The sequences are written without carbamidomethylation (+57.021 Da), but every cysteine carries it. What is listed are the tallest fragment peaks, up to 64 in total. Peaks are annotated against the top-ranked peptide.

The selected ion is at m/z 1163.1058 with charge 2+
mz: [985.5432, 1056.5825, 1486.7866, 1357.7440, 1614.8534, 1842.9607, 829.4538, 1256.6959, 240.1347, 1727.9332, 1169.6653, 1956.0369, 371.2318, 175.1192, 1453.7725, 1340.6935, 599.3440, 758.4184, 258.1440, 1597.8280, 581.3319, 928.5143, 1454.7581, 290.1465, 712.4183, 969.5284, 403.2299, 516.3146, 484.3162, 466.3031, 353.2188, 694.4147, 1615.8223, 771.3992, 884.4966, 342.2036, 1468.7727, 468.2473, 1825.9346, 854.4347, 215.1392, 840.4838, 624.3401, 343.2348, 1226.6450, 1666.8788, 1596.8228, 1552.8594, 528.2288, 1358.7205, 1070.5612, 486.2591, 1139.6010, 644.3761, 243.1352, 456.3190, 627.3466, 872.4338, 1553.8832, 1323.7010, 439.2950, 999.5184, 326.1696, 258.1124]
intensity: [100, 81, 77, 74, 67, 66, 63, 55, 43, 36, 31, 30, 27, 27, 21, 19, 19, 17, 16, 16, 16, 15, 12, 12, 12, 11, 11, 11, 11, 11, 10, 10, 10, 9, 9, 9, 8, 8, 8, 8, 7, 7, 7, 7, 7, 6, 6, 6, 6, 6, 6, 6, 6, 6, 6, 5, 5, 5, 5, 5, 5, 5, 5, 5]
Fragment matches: 215.14 [a2]; 243.14 [b2]; 326.17 [b3-H2O]; 528.23 [b5-H2O]; 624.34 [y5]; 771.40 [y6]; 854.43 [b8-H2O]; 872.43 [b8]; 884.50 [y7]; 999.52 [y8]; 1226.65 [y10]; 1340.69 [y11]; 1453.77 [y12]; 1552.86 [y13]; 1666.88 [y14]
Putative peptide: ELTSDLNVLNNLDLFNYSIK
Probability correct: 0.90
Share of listed intensity explained: 10%
Bonds covered: 10 of 19
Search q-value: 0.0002
Measured neutral mass: 2324.197 Da
Another precursor seems to contribute: GTVLLDLQETSLAGVANQLLDR, charge 2, m/z 1163.64; its peaks: 175.12 [y1]; 258.14 [b3]; 290.15 [y2]; 371.23 [b4]; 403.23 [y3]; 484.32 [b5]; 516.31 [y4]; 599.34 [b6]; 644.38 [y5]; 758.42 [y6]; 829.45 [y7]; 840.48 [b8]; 969.53 [b9]; 985.54 [y9]; 1056.58 [y10]; 1169.67 [y11]; 1256.70 [y12]; 1357.74 [y13]; 1486.79 [y14]; 1614.85 [y15]; 1727.93 [y16]; 1842.96 [y17]; 1956.04 [y18]

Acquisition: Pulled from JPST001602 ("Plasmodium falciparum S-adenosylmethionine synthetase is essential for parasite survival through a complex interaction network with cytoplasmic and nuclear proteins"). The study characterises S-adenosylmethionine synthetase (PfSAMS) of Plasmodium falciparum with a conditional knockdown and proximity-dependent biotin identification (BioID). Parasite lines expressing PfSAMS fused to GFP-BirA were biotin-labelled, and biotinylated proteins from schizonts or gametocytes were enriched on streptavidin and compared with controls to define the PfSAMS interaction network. Conditions of this sample: organism: Plasmodium falciparum; strain: NF54; extract: streptavidin pull-down of biotinylated proteins; method: nanoLC-MS/MS Orbitrap Exploris 480 DDA positive mode. Protease used: trypsin. Acquired with HCD fragmentation.